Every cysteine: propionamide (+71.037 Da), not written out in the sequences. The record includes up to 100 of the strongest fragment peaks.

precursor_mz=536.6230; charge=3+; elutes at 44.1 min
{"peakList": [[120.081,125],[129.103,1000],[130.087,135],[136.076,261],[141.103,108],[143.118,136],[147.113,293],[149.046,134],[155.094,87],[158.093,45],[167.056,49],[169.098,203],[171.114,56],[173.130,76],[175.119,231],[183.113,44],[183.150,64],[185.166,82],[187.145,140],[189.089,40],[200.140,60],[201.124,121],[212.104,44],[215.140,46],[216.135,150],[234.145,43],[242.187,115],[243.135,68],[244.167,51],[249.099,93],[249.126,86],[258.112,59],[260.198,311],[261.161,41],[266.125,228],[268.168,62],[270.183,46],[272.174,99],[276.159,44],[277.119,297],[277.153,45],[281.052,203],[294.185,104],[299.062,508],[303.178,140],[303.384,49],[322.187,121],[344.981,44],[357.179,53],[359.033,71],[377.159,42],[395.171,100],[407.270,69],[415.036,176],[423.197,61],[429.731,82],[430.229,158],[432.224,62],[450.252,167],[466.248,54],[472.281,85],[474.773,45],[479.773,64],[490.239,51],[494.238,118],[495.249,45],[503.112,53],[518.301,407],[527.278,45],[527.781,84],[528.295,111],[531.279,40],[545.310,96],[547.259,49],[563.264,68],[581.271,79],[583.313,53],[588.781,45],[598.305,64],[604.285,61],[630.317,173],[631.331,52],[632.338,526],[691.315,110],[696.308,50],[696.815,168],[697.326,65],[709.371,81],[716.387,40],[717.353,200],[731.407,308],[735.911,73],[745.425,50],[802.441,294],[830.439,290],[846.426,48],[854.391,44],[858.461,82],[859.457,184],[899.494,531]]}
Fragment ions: y1-NH3 = 158.093 | y1 = 175.119 | b2-NH3 = 249.099 | b2 = 266.125 | internal PAV = 268.168 | y2 = 303.178 | internal QEV = 357.179 | b3-H2O = 377.159 | b3 = 395.171 | b8-H2O++ = 430.229 | y3 = 432.224 | y8++ = 450.252 | b4 = 494.238 | y4 = 545.310 | b5-H2O = 563.264 | b5 = 581.271 | y5 = 632.338 | b6 = 709.371 | y6 = 731.407 | y13++ = 735.911 | y7 = 802.441 | b8-H2O = 859.457 | y8 = 899.494
Interpretation: HQEVSKPAVSLEQR (prob. 99%)
PTMs: none | Elemental formula: C68H114N22O23 | Error: +2.8 ppm | Share of listed intensity explained: 29% | Backbone bonds with an ion: 13 of 13 | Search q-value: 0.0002 | Measured neutral mass: 1606.847 Da | Residues whose order the peaks leave open: none

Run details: The sample under study is from Homo sapiens. Sample details: material: anti-Flag immunoprecipitate from whole-cell lysate; extract: Flag affinity pull-down, SDS-PAGE gel bands. The digesting enzyme was trypsin. Instrument and fragmentation method: Q Exactive HF, HCD.